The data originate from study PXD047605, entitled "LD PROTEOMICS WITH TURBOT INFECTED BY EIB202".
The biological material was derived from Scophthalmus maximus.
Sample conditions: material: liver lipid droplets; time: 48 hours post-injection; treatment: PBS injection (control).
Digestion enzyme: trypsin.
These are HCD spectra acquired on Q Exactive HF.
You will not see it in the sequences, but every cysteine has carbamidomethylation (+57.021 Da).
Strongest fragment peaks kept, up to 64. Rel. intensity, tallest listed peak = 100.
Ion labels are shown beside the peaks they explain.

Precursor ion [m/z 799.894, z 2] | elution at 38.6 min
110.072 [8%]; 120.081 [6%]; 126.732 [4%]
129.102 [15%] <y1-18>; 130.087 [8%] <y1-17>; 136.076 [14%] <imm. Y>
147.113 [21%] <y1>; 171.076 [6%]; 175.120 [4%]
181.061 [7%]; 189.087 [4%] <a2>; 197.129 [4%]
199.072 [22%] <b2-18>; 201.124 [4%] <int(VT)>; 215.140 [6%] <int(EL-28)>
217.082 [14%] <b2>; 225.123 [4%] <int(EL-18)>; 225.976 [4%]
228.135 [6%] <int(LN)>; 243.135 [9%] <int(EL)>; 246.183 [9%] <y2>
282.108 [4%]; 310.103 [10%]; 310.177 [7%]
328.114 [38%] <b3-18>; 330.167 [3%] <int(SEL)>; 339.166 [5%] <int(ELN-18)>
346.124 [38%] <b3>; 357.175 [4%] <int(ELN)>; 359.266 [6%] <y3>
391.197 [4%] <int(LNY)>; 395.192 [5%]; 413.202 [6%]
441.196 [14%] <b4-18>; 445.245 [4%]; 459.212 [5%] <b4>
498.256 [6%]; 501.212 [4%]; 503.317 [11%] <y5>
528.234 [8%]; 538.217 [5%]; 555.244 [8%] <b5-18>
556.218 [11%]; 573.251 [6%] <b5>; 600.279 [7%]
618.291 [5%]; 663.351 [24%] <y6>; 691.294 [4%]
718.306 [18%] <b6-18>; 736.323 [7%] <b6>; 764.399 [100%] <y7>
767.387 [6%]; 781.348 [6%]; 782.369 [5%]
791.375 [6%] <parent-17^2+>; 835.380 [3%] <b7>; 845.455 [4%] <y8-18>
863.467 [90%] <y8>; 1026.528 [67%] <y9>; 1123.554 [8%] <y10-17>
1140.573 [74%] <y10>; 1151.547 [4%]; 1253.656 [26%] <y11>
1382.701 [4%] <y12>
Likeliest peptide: ESELNYVTCGSLVK
Probability correct: 0.99
PTMs: only the fixed ones; Molecular formula: C68H111N17O25S; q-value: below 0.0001; Taxon: Scophthalmus maximus; Precursor neutral mass: 1597.773 Da